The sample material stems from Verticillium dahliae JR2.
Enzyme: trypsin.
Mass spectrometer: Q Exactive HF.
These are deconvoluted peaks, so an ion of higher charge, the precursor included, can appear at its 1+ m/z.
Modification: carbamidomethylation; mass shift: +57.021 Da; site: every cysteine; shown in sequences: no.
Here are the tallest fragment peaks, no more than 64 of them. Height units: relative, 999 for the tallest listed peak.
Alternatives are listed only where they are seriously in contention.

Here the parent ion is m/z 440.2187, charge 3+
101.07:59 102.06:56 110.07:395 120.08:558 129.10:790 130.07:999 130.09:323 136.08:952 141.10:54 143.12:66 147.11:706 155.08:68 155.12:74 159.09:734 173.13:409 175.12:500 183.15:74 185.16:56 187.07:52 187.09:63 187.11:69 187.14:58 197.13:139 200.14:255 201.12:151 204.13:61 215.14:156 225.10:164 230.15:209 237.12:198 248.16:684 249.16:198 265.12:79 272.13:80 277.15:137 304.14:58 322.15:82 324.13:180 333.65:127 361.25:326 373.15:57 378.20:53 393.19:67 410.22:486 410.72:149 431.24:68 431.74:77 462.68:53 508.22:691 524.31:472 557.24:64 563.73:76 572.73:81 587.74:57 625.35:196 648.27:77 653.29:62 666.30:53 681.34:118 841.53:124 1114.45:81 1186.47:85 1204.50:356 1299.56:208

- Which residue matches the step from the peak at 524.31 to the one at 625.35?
  Between the peaks lies a gap of 101.04, matching threonine (T), for which the residue mass is 101.05.

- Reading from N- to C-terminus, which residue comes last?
  Lysine, i.e. K.

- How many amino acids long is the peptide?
  11 amino acid residues.

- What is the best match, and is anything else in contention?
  {"PSHADWTYLTK": "99%"}

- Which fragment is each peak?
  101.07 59 unknown
102.06 56 unknown
110.07 395 H immonium
120.08 558 unknown
129.10 790 y1-H2O+
130.07 999 unknown
130.09 323 y1-NH3+
136.08 952 Y immonium
141.10 54 unknown
143.12 66 unknown
147.11 706 y1+
155.08 68 unknown
155.12 74 unknown
159.09 734 W immonium
173.13 409 unknown
175.12 500 unknown
183.15 74 unknown
185.16 56 unknown
187.07 52 internal AD
187.09 63 unknown
187.11 69 unknown
187.14 58 internal LT-CO
197.13 139 internal LT-H2O
200.14 255 unknown
201.12 151 unknown
204.13 61 unknown
215.14 156 internal LT
225.10 164 internal SH
230.15 209 y2-H2O+
237.12 198 internal TY-CO
248.16 684 y2+
249.16 198 internal YL-CO
265.12 79 internal TY
272.13 80 unknown
277.15 137 internal YL
304.14 58 b3-H2O+
322.15 82 b3+
324.13 180 internal HAD
333.65 127 unknown
361.25 326 y3+
373.15 57 internal ADW
378.20 53 internal TYL
393.19 67 b4+
410.22 486 unknown
410.72 149 unknown
431.24 68 unknown
431.74 77 unknown
462.68 53 unknown
508.22 691 b5+
524.31 472 y4+
557.24 64 unknown
563.73 76 unknown
572.73 81 unknown
587.74 57 unknown
625.35 196 y5+
648.27 77 unknown
653.29 62 unknown
666.30 53 unknown
681.34 118 unknown
841.53 124 unknown
1114.45 81 unknown
1186.47 85 unknown
1204.50 356 unknown
1299.56 208 unknown